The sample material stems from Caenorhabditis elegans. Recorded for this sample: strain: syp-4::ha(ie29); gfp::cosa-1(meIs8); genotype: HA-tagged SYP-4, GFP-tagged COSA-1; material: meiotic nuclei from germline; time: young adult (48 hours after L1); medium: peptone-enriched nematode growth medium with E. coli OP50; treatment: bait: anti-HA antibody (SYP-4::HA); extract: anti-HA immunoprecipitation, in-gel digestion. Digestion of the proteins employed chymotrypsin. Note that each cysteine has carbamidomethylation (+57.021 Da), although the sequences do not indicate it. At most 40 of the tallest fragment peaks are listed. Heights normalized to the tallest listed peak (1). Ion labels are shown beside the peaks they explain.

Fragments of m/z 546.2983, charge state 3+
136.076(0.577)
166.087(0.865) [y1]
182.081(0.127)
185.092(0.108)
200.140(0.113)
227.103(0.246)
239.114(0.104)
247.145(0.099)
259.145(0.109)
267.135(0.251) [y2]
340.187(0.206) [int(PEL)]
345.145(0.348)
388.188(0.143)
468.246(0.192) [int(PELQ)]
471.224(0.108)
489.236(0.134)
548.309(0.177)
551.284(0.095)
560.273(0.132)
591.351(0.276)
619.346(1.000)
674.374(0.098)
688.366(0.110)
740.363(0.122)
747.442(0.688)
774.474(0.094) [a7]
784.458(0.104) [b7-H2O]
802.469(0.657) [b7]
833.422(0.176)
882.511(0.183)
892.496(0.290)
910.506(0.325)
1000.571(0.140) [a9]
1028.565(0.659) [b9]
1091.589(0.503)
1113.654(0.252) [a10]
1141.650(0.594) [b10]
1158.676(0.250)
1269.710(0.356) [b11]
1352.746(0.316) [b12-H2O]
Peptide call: KKAHVTHPELQTTF, probability 0.90
Modified residues: none | Precursor mass error: -0.1 ppm | Backbone bonds with an ion: 6 of 13 | From protein: Ribosome biogenesis protein NSA2 homolog (CELE_W09C5.1, G5EFH0) | Position in protein: 178-191 | Species: Caenorhabditis elegans | Precursor neutral mass: 1635.873 Da | Stretches of unproven order: K1-H7, P8-E9